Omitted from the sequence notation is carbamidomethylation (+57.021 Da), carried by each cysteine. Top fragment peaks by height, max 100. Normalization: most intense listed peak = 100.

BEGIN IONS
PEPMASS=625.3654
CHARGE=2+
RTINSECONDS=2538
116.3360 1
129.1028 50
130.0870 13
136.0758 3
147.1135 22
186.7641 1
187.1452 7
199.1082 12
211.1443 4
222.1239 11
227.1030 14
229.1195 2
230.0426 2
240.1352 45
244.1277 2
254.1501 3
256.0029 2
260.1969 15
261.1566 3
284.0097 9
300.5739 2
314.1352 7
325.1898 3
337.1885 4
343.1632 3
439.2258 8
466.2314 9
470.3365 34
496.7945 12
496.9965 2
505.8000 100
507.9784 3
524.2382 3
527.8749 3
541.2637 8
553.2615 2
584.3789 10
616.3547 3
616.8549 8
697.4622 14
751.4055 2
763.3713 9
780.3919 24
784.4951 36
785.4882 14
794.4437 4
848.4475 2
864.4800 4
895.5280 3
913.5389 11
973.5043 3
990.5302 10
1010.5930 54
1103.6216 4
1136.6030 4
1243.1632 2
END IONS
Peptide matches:
#1 (pyro)-QKPESLNPLIK (almost certain)
Calculated monoisotopic mass: 1248.7078 Da
Observed mass: 1248.716 Da
Order not shown by the fragments: Q1-K2
Ion assignments:
- y1, 147.1135
- y2, 260.1969
- y4, 470.3365
- y5, 584.3789
- y6, 697.4622
- y7, 784.4951
- y8, 913.5389
- y9, 1010.5930
- y9^2, 505.8000
- b2, 240.1352
- b3, 337.1885
- b4, 466.2314
- b5, 553.2615
- b7, 780.3919
- b8^2, 439.2258
- b9, 990.5302
- b10, 1103.6216
- y1-H2O, 129.1028
- y1-NH3, 130.0870
- y8-H2O, 895.5280
- y9-H2O^2, 496.7945
- b2-H2O, 222.1239
- b7-NH3, 763.3713
- b9-NH3, 973.5043
- precursor-H2O^2, 616.3547
- precursor-NH3^2, 616.8549
- internal PE-CO, 199.1082
- internal PL, 211.1443
- internal PE, 227.1030
- internal PES, 314.1352
- internal LNP, 325.1898
- internal PESLN, 541.2637

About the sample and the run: Species: Homo sapiens. Fragmentation = HCD.